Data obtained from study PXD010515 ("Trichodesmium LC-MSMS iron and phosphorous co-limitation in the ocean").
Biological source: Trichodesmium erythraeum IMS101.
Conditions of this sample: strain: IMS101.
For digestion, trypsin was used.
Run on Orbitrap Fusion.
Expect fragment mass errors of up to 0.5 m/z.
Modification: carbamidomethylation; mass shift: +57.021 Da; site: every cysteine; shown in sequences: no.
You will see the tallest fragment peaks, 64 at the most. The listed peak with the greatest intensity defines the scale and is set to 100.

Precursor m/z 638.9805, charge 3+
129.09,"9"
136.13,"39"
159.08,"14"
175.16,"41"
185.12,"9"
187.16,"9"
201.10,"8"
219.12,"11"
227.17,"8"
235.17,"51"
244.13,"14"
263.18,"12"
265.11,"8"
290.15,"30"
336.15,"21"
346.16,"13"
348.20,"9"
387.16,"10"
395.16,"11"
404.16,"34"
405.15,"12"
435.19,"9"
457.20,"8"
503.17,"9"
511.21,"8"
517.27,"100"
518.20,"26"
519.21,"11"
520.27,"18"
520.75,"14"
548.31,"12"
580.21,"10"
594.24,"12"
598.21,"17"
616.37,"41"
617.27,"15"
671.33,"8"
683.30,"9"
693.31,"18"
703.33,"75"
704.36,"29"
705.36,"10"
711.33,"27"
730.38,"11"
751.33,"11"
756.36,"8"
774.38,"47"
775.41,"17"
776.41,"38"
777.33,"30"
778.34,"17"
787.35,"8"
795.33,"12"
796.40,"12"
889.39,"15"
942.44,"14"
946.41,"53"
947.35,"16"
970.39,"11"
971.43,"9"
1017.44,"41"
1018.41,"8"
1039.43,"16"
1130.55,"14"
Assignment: not identified
Precursor neutral mass: 1913.920 Da